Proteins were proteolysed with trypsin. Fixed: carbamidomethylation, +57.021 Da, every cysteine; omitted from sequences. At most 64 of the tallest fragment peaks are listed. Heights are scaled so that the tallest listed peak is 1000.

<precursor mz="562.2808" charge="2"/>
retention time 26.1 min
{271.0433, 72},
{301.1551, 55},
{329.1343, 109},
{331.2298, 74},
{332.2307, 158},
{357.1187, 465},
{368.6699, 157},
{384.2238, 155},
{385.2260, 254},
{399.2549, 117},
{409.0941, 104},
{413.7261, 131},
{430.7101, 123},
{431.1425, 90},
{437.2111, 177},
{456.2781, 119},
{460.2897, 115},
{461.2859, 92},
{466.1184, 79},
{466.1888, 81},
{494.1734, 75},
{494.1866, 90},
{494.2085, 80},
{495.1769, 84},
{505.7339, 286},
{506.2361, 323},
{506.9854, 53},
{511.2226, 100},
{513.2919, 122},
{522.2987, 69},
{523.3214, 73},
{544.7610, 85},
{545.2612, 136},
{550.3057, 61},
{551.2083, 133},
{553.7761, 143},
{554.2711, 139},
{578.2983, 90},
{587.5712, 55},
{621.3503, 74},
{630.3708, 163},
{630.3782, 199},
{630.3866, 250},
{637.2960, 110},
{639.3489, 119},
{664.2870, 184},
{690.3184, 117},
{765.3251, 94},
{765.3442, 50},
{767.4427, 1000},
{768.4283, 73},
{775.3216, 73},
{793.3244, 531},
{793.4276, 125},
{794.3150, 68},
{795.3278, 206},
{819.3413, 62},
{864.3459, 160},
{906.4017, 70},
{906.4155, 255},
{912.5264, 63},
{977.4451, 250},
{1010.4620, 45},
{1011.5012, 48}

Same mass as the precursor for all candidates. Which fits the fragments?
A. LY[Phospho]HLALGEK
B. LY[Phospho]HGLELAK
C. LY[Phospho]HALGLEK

Best fit: B
Compare the matched b and y ions: 8 for A, 13 for B and 8 for C.

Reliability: 99%
Identified fragments: 331.2298 [y3], 357.1187 [b2], 384.2238 [y7++], 437.2111 [internal-HGLE], 466.1888 [a3], 494.1734 [b3], 505.7339 [y8++], 506.2361 [y8++ 13C], 513.2919 [p-H3PO4++], 551.2083 [b4], 553.7761 [p-NH3++], 630.3782 [y6], 664.2870 [b5], 765.3251 [a6], 767.4427 [y7], 775.3216 [b6-H2O], 793.3244 [b6], 906.4155 [b7], 977.4451 [b8], 1010.4620 [y8]